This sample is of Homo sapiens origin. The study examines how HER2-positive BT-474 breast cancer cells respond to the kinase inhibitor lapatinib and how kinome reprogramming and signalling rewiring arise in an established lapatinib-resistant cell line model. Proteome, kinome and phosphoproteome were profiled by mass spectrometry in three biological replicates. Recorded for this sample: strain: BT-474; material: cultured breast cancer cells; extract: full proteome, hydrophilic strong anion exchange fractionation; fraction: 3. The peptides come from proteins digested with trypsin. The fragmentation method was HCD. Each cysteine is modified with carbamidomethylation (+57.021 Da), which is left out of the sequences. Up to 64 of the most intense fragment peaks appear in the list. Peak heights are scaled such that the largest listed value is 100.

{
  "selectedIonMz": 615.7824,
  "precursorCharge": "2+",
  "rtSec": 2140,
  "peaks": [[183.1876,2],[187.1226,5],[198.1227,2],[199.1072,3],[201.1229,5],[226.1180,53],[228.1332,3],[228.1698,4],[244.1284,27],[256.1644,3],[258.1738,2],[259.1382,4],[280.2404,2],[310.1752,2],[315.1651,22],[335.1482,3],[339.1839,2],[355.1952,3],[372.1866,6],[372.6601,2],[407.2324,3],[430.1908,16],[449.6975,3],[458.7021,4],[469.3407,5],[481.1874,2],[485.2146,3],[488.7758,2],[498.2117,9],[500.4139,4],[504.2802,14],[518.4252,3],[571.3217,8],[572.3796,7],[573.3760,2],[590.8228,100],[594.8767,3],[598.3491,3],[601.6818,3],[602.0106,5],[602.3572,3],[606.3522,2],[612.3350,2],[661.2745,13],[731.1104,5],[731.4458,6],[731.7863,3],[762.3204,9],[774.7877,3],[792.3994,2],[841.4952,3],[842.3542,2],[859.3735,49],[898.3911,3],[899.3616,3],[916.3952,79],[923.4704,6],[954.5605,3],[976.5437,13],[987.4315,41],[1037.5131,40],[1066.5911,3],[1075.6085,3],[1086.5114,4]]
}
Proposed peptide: (carb)-TVAGPTYYCR [0.99]
PTMs: carbamylation on the N-terminus; Precursor mass error: +0.3 ppm; Bonds covered: 7 of 9; Protein match: Protein FAM83H (FAM83H, Q6ZRV2); Protein positions: 210-219; Observed mass: 1229.550 Da; Order not fixed by the main ion series: T1-V2, C9-R10
Fragment ions: 335.1482 y_2, 498.2117 y_3, 661.2745 y_4, 762.3204 y_5, 859.3735 y_6, 430.1908 y_6^2, 916.3952 y_7, 458.7021 y_7^2, 987.4315 y_8, 244.1284 b_2, 315.1651 b_3, 372.1866 b_4, 481.1874 y_3-NH3, 372.6601 y_5-H2O^2, 842.3542 y_6-NH3, 898.3911 y_7-H2O, 899.3616 y_7-NH3, 449.6975 y_7-H2O^2, 485.2146 y_8-H2O^2, 226.1180 b_2-H2O, 199.1072 internal-PT, 228.1332 internal-VAG